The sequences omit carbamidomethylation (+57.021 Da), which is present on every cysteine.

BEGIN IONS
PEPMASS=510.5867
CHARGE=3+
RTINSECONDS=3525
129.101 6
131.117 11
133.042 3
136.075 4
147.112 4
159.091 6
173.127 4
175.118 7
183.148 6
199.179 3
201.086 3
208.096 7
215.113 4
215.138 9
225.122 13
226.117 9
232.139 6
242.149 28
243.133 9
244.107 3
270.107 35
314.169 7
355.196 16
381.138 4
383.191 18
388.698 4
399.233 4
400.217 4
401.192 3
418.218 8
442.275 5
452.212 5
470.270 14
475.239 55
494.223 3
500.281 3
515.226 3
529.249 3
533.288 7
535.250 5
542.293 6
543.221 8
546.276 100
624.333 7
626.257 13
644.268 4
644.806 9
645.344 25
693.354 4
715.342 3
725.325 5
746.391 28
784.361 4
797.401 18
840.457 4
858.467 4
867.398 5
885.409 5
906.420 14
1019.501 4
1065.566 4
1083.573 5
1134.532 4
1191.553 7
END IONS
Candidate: LQPGDLCTVAGWGR
Assignment confidence: 0.99
Mass error: -4.8 ppm | Bond coverage: 12 of 13 | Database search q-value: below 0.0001 | Protein: Cathepsin G (Ctsg, P28293) | Observed mass: 1528.738 Da
Explained peaks:
y1 +R	175.118
y2 +G	232.139
y3 +W	418.218
y4 +G	475.239
y5 +A	546.276
y6 +V	645.344
y7 +T	746.391
y8 +C	906.420
y9 +L	1019.501
y10 +D	1134.532
y11 +G	1191.553
y12 2+ +P	644.806
b2 +LQ	242.149
b6	624.333
b7 +C	784.361
b8 +T	885.409
y2-NH3	215.113
y3-NH3	401.192
y5-NH3	529.249
b2-NH3	225.122
b5-NH3	494.223
b8-H2O	867.398
int(QP)	226.117
int(GW)	244.107
int(PGD)	270.107
int(PGDL)	383.191
int(PGDLC)	543.221
int(PGDLCT)	644.268
Imm-C(cam)	133.042
Imm-W	159.091

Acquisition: Material from Mus musculus was analysed. Recorded for this sample: material: neutrophils; treatment: fMLP; bait GST-Rac1-G15A; extract: GST-Rac1-G15A pull-down, high-pH reversed-phase fractions. Digested with trypsin. These are HCD spectra acquired on Orbitrap Fusion Lumos.